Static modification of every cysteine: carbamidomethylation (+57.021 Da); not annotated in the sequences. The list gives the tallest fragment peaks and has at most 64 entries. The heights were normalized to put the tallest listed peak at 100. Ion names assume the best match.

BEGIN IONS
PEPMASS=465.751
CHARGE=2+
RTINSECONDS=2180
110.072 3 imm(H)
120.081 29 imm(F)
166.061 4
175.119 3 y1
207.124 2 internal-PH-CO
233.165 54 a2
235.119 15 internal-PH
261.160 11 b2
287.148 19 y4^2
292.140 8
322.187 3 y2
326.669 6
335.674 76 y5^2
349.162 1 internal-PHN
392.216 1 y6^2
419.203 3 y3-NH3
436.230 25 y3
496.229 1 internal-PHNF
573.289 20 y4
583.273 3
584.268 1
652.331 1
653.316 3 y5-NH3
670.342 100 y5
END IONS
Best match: FLPHNFR
Confidence: confident
Calculated mass: 929.4872 Da; Protein's organism: Homo sapiens

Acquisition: The sample analysed here came from Homo sapiens. The data were collected using HCD fragmentation.